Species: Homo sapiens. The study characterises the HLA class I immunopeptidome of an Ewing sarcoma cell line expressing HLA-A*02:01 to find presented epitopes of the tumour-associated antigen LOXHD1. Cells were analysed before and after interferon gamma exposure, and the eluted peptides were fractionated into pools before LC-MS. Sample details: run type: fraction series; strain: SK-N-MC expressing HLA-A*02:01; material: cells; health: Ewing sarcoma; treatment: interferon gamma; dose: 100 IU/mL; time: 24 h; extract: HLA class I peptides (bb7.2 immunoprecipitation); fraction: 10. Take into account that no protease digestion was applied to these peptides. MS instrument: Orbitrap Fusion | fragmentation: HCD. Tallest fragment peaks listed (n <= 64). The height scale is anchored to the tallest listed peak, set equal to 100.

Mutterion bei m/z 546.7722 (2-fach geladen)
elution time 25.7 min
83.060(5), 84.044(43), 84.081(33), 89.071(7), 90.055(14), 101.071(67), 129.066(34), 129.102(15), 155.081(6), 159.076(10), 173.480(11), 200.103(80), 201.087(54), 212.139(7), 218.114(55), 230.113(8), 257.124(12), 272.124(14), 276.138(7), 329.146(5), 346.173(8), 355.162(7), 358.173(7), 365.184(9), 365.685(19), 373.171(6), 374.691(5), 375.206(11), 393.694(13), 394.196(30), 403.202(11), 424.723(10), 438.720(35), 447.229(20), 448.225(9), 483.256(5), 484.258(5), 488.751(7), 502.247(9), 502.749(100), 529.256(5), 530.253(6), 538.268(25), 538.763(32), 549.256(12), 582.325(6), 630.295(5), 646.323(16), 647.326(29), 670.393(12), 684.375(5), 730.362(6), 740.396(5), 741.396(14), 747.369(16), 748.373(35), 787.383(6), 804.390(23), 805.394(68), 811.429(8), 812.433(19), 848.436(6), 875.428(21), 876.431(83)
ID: KM(ox)VGDVTGAQA, probability 99%
Mods: oxidation on M2; Monoisotopic mass: 1091.5281 Da; Precursor mass error: +1.6 ppm; Intensity explained: 44%; Bond coverage: 7 of 10; Residues the ladder does not order: K1-M2, G4-V6
Peak labels: 84.04 Imm-Q-NH3 | 84.08 Imm-K-NH3 | 90.06 y1 | 101.07 Imm-Q | 200.10 y2-H2O | 201.09 y2-NH3 | 212.14 b2-CH4SO | 218.11 y2 | 230.11 int TGA | 257.12 int GAQ | 272.12 y3-NH3 | 276.14 b2 | 329.15 y4-NH3 | 346.17 y4 | 358.17 int TGAQ | 365.18 b7-H2O++ | 373.17 int GDVT | 375.21 b3 | 393.69 b8-H2O++ | 483.26 b5-CH4SO | 502.25 b10++ | 529.26 y6-NH3 | 582.33 b6-CH4SO | 646.32 b6 | 740.40 b8-CH4SO | 747.37 b7 | 804.39 b8 | 811.43 b9-CH4SO | 875.43 b9